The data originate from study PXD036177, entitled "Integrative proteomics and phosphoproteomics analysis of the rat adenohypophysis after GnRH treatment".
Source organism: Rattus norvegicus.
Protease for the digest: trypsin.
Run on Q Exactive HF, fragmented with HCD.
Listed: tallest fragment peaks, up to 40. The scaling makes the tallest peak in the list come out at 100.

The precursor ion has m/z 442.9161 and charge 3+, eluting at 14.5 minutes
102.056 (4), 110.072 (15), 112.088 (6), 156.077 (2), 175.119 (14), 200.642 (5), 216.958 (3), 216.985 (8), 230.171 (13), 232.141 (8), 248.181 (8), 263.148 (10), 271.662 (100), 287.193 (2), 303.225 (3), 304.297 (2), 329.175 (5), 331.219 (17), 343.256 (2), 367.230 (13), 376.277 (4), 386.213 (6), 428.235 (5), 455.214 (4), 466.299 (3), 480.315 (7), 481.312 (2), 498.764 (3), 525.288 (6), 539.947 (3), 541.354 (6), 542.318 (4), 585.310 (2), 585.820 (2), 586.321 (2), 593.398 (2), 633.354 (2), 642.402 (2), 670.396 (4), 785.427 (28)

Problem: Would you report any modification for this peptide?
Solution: Yes, it bears a TMT 6/10/11-plex tag on the N-terminus.

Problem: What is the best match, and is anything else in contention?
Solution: [+229.1629]-TPLEDPNRR
Probability: 0.98

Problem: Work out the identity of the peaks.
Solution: 175.12 y1 | 542.32 y4 | 271.66 y4 2+ | 329.18 y5 2+ | 498.76 y8 2+ | 331.22 b1 | 541.35 b3 | 670.40 b4 | 785.43 b5 | 428.24 y3-NH3 | 525.29 y4-NH3 | 263.15 y4-NH3 2+ | 303.23 a1 | 642.40 a4 | 455.21 internal PLED | 102.06 imm E | 112.09 imm R-NH3 | 230.17 whole tag

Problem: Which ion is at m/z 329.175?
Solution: The peak at m/z 329.175 belongs to y5 2+, i.e. the last 5 residues (DPNRR), charge 2+.

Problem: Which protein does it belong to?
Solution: Phosphorylase b kinase regulatory subunit (Phkb, Q5RKH5), residues 340 to 348.